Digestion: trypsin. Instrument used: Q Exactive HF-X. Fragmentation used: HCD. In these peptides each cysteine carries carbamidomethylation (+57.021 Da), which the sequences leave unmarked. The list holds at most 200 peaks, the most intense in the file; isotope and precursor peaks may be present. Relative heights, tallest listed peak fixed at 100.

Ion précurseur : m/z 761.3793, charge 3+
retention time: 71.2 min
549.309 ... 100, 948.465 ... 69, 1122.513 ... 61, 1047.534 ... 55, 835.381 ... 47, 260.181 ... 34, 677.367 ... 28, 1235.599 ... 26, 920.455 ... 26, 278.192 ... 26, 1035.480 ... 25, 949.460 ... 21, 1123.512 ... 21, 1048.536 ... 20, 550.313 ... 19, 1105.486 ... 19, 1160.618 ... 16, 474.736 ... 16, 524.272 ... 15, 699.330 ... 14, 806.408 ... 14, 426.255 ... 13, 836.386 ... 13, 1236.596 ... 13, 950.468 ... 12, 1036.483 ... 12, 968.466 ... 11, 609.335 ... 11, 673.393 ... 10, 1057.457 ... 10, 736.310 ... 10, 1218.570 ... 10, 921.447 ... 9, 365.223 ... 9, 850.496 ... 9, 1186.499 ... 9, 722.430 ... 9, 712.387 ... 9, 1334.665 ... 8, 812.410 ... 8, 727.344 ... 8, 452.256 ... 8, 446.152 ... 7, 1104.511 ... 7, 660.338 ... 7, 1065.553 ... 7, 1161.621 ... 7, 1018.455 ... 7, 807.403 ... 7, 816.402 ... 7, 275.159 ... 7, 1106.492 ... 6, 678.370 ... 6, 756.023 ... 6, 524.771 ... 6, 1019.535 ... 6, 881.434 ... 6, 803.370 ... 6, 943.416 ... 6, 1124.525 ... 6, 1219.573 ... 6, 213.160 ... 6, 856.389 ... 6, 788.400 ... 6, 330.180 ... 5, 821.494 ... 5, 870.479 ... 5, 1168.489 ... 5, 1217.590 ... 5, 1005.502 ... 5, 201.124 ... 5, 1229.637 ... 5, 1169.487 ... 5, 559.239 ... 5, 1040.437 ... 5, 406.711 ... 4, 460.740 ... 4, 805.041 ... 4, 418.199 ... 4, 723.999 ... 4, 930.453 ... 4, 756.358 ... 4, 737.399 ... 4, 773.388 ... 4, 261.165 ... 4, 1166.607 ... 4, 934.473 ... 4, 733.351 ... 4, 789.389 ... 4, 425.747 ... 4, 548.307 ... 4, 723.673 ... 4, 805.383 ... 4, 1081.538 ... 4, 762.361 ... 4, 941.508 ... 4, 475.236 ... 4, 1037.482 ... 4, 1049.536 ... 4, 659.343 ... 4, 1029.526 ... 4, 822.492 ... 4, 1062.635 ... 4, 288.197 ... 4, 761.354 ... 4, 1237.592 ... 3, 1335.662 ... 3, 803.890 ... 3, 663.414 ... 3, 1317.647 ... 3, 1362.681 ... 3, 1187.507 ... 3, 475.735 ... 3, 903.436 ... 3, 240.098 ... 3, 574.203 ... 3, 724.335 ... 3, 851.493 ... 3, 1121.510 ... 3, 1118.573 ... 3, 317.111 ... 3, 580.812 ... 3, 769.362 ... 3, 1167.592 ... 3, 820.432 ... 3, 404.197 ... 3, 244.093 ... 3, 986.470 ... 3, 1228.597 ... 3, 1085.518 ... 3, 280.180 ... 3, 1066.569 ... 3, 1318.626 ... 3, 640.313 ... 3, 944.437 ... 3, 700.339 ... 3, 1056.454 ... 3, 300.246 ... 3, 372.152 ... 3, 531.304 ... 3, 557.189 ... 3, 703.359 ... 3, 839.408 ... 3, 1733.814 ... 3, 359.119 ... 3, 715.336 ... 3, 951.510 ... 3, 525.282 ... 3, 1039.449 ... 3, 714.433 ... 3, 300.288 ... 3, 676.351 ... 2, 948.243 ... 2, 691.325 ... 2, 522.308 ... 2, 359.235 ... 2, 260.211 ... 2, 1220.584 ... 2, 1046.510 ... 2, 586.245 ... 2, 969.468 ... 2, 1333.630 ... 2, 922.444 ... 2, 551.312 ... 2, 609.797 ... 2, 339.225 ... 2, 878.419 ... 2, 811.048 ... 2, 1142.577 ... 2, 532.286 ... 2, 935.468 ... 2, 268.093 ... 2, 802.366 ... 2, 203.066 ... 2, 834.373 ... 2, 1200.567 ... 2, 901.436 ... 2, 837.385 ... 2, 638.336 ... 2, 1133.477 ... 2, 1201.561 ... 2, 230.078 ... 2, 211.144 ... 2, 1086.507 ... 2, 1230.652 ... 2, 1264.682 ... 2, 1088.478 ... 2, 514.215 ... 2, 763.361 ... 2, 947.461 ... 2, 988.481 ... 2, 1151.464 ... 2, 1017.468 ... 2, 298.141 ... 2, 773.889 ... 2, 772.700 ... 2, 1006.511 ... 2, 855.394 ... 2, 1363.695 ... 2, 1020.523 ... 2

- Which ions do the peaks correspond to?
  y2 +PR[+6.0201] (278.19) | y3 +S (365.22) | y4 +S (452.26) | y5 +P (549.31) | y5(2+) (275.16) | y6 +Q (677.37) | y7 +E (806.41) | y8 +N (920.46) | y9 +D (1035.48) | y10 +S (1122.51) | y11 +L (1235.60) | y12 +V (1334.67) | b2 +R[+6.0201]P (260.18) | b6 (736.31) | b7 +V (835.38) | b8 +I (948.47) | b8(2+) (474.74) | b9 +V (1047.53) | b9(2+) (524.27) | b10 +L (1160.62) | b10(2+) (580.81) | b12 +SD (1362.68) | b15 +NEQ (1733.81) | y2-NH3 (261.17) | y5-NH3 (532.29) | y6-NH3 (660.34) | y6-H2O(2+) (330.18) | y7-H2O (788.40) | y7-NH3 (789.39) | y9-H2O (1017.47) | y9-NH3 (1018.46) | y10-H2O (1104.51) | y10-NH3 (1105.49) | y11-H2O (1217.59) | y11-NH3 (1218.57) | y12-NH3 (1317.65) | b3-H2O (339.23) | b4-H3PO4 (426.26) | b6-H3PO4 (638.34) | b7-H3PO4 (737.40) | b8-H3PO4 (850.50) | b8-H2O (930.45) | b8-H3PO4(2+) (425.75) | b9-H2O (1029.53) | b10-H3PO4 (1062.64) | b11-H2O (1229.64) | a9 (1019.54) | int LS (201.12) | int SD (203.07) | int VI (213.16) | int DN (230.08) | int NE (244.09) | int SDN (317.11) | int DNE (359.12) | int NEQ (372.15) | int SDNE (446.15) | b8(2+) 13C (475.24) | b8(2+) 13C2 (475.74) | b9(2+) 13C (524.77) | y5 13C (550.31) | y5 13C2 (551.31) | y6 13C (678.37) | b7 13C (836.39) | b7 13C2 (837.39) | b8-H3PO4 13C (851.49) | b8 13C (949.46) | b8 13C2 (950.47) | y9 13C (1036.48) | y9 13C2 (1037.48) | b9 13C (1048.54) | b9 13C2 (1049.54) | y10-NH3 13C (1106.49) | y10 13C (1123.51) | b10 13C (1161.62) | y11-NH3 13C (1219.57) | y11-NH3 13C2 (1220.58) | y11 13C (1236.60) | y11 13C2 (1237.59) | y12 13C (1335.66) | b12 13C (1363.70)

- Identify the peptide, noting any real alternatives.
  1. R[+6.0201]PPS[+79.9663]PDVIVLSDNEQPSSPR[+6.0201] | 0.99

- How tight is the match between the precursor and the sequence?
  Theory gives m/z 761.3787; the error is then +0.8 ppm.